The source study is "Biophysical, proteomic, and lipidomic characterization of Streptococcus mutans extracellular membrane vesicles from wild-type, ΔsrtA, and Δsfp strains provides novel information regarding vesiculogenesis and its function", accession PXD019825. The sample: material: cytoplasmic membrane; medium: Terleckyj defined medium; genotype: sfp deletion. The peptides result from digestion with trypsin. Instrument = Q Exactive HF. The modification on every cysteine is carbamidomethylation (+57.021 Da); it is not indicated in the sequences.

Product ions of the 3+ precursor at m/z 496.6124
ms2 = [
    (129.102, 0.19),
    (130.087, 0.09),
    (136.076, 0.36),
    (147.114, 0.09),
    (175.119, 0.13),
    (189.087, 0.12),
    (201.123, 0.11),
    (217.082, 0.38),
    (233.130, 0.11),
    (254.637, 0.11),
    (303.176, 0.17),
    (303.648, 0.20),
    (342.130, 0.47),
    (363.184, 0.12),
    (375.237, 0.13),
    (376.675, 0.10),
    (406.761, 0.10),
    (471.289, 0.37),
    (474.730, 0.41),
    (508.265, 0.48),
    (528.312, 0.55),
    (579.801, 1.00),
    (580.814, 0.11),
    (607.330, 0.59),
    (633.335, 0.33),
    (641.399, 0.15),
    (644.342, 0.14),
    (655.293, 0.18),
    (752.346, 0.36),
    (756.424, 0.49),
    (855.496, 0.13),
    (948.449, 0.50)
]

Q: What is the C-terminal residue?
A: Lysine, symbol K.

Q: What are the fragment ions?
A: 129.102 [y1-H2O] | 130.087 [y1-NH3] | 136.076 [imm Y] | 147.114 [y1] | 471.289 [y4] | 528.312 [y5] | 633.335 [b5] | 641.399 [y6] | 756.424 [y7] | 855.496 [y8]

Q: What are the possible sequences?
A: YKNNIVDLGPNLK, probability 0.99

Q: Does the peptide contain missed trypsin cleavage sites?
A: The missed-cleavage count is 1, with no cut after K2.